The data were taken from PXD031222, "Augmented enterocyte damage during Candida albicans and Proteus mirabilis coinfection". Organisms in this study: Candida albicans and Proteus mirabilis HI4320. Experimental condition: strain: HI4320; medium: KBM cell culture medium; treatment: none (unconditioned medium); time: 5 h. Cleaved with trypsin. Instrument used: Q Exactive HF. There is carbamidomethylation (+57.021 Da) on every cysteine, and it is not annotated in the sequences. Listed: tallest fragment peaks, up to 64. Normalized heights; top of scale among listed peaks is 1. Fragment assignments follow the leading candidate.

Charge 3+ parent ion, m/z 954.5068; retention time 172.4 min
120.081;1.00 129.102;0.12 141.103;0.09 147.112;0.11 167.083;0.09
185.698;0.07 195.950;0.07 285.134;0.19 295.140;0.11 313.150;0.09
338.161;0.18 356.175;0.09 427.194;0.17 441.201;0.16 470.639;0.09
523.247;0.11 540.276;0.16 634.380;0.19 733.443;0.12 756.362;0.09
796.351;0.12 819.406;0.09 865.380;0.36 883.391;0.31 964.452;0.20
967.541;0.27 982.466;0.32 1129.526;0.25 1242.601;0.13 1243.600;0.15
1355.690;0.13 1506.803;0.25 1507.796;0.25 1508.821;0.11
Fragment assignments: 147.112 = y1 +K; 634.380 = y6; 733.443 = y7 +V; 967.541 = y9 +SF; 1506.803 = y14; 285.134 = b2 +HF; 356.175 = b3 +A; 796.351 = b7; 883.391 = b8 +S; 982.466 = b9 +V; 1129.526 = b10 +F; 1242.601 = b11 +L; 1355.690 = b12 +L; 129.102 = y1-H2O; 338.161 = b3-H2O; 865.380 = b8-H2O; 964.452 = b9-H2O; 295.140 = PSQ-H2O internal; 313.150 = PSQ internal; 427.194 = PSQN internal; 540.276 = PSQNL internal; 120.081 = immonium F; 1243.600 = b11 13C; 1507.796 = y14 13C
Likeliest peptide: HFAPDLDSVFLLPSQNLSFVSSSLIK (good, 90%)
Modifications: none | Explained intensity: 84% | Cleavages seen: 12 of 25 | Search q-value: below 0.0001 | Source protein: Phosphopantetheine adenylyltransferase (coaD, B4F0X7) | Organism: Proteus mirabilis